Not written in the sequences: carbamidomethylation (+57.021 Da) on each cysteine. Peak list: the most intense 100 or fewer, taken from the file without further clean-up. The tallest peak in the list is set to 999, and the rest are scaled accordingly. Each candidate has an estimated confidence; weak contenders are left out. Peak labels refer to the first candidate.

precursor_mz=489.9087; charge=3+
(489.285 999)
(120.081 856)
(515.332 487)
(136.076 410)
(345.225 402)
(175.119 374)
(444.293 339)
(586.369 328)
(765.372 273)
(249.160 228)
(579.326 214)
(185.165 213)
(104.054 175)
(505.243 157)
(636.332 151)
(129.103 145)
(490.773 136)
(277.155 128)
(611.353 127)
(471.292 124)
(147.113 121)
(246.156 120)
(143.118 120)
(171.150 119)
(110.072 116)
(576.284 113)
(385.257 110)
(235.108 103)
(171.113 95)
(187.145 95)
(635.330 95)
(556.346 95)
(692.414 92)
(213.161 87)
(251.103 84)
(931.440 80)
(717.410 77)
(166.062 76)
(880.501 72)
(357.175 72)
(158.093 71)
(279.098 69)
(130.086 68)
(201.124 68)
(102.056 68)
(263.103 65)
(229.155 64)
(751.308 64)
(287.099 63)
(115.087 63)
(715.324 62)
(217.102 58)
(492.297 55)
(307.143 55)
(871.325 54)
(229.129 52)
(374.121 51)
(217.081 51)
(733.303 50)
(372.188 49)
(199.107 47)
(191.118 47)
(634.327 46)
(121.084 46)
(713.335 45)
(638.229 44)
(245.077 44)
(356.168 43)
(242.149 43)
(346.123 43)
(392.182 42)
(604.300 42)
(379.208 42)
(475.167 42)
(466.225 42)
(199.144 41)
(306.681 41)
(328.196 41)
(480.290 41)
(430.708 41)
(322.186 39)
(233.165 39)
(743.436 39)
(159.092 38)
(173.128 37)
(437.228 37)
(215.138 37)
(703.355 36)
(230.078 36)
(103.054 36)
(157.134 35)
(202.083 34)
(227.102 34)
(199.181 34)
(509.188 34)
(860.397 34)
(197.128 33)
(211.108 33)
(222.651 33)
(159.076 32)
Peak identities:
175.119,y1 +R
246.156,y2 +A
345.225,y3 +V
444.293,y4 +V
222.651,y4++
515.332,y5 +A
586.369,y6 +A
717.410,y7 +M
277.155,b2 +IY
751.308,b6
158.093,y1-NH3
229.129,y2-NH3
328.196,y3-NH3
733.303,b6-H2O
249.160,a2
242.149,int AAV
346.123,int TDE
374.121,int DEE
475.167,int TDEE
509.188,int YTDE
102.056,E immonium
104.054,M immonium
136.076,Y immonium
Leading candidate: IYTDEEMAAVVAR
Assignment confidence: 0.99
Modifications: none
Precursor error: -2.2 ppm
Backbone bonds with an ion: 8 of 12
Order not fixed by the main ion series: I1-Y2, T3-E6

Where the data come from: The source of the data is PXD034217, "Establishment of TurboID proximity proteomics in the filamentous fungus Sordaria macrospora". Biological source: Sordaria macrospora. Recorded for this sample: material: mycelium; medium: Sordaria Westergaard's medium with 50 nM biotin and 40 mg/L arginine; time: 4 days growth; treatment: biotin boost 10 µM, 30 min; extract: biotin affinity purification (Strep-Tactin). Proteolysis: trypsin. MS instrument: Q Exactive HF. Charge deconvolution was applied to those fragments whose charge was readable.